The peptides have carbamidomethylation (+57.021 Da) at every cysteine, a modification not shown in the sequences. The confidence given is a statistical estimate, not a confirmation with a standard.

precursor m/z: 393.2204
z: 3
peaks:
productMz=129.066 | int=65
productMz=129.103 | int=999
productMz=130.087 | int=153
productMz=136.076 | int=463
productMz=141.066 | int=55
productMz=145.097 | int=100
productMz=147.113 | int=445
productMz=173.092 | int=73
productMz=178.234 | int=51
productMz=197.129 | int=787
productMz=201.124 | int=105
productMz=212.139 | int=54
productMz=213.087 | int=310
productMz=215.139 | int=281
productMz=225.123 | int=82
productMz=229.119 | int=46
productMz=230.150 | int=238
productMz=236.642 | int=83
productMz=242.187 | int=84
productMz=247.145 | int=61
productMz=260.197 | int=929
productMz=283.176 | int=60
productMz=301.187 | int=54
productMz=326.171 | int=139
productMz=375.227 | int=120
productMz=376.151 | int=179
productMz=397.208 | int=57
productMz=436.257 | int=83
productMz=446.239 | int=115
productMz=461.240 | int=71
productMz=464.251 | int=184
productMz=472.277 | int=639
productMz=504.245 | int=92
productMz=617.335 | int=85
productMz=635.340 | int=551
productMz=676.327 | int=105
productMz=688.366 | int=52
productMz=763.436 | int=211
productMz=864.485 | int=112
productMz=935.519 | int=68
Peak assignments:
  147.113 y1
  260.197 y2
  375.227 y3
  472.277 y4
  236.642 y4(2+)
  635.340 y5
  763.436 y6
  864.485 y7
  935.519 y8
  129.103 y1-18
  130.087 y1-17
  242.187 y2-18
  617.335 y5-18
  225.123 b2-18
  397.208 b4-18
  688.366 b6-18
  215.139 a2
  145.097 internal AT-28
  173.092 internal AT
  201.124 internal DI-28
  212.139 internal TK-18
  213.087 internal PD
  229.119 internal DI
  230.150 internal TK
  283.176 internal ATK-18
  301.187 internal ATK
  326.171 internal PDI
  376.151 internal YPD
  464.251 internal ATKY
  504.245 internal KYPD
  136.076 imm Y
Suggested sequence: ELATKYPDIK
Assignment confidence: very high, 99%
Modifications: none
Mass error: +0.3 ppm
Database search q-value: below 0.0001
Source protein: Isocitrate dehydrogenase [NAD] subunit, mitochondrial (LOC113493780, A0A7E5VHB9)
Location: 244-253
Organism: Trichoplusia ni
Residues the ladder does not order: E1-L2

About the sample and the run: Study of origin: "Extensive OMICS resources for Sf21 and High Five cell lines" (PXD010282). Species in the dataset: Spodoptera frugiperda and Trichoplusia ni. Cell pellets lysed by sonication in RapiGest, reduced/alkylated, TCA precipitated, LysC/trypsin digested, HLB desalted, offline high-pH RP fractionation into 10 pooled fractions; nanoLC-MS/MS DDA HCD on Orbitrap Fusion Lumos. Sample conditions: strain: High Five; material: cells; extract: tryptic peptides, high pH reversed-phase prefractionated; method: MaxQuant Andromeda peak list, HCD FTMS. Digested with trypsin. Charge deconvolution was applied to those fragments whose charge was readable.